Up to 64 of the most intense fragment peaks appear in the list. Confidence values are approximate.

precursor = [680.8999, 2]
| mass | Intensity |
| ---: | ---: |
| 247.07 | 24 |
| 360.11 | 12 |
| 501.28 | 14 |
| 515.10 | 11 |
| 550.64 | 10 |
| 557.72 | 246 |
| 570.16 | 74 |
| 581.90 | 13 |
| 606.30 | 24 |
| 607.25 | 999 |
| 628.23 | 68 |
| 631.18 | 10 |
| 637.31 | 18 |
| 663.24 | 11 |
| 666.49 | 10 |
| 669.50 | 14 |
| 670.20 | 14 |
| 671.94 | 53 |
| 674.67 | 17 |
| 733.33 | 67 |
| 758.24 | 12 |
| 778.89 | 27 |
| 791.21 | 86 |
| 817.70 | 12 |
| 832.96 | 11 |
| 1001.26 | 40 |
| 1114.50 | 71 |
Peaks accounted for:
| m/z | ion |
|---|---|
| 247.07 | y2 |
| 360.11 | y3 |
| 515.10 | b3 |
| 557.72 | b8++ |
| 570.16 | y5 |
| 628.23 | b4 |
| 671.94 | p-H2O++ |
| 733.33 | y6 |
| 791.21 | b5 |
| 1001.26 | b7 |
| 1114.50 | b8 |
Rank 1: [TMT6plex]-DAVIYPILVE
Est. probability: 99%
Modified residues: a TMT 6/10/11-plex tag on the N-terminus | Calculated monoisotopic mass: 1359.7853 Da | Explained intensity: 38% | From protein: Hypoxia up-regulated protein 1 (Hyou1, Q9JKR6) | Protein's organism: Mus musculus | Specificity: one end was not made by the enzyme

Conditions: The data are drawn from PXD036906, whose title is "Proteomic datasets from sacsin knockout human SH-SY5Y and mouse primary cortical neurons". Sample organism: Mus musculus. Digestion: trypsin. Ions fragmented via CID. Expect fragment mass errors of up to 0.5 m/z.